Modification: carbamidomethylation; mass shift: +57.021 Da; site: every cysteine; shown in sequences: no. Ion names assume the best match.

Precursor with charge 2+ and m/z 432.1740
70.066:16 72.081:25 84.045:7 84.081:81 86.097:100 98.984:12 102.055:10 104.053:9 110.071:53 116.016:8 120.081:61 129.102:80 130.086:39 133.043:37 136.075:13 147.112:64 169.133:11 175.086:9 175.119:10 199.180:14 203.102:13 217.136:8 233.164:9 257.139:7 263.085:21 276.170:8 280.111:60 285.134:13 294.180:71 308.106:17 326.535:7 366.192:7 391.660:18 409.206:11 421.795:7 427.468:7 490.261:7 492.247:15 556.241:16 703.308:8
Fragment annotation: imm. K-NH3 (84.08), y1-H2O (129.10), y2 (294.18), y1 (147.11), imm. F (120.08), a2 (280.11), y1-NH3 (130.09), a1 (133.04), b2 (308.11), y4 (556.24), y4-CH4SO (492.25), y3 (409.21), imm. M (104.05), y5 (703.31), y2-H2O (276.17)
Interpretation: CFM[+15.9949]DFK
Confidence: confident
Molecular formula: C38H54N8O11S2
Precursor mass error: -2.2 ppm
Matched intensity: 58%
Protein match: SWI/SNF complex subunit SMARCC1 (SMARCC1, Q92922)
Organism: Homo sapiens
Neutral mass: 862.333 Da
Residues whose order the peaks leave open: none

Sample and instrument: organism=Homo sapiens. Conditions of this sample: strain: K562; treatment: none (nuclear proteome); extract: nuclear extract, FASP digest; method: label-free, SAX fractionation; fraction: SAX pH 5. Protease: trypsin. The method of fragmentation was HCD.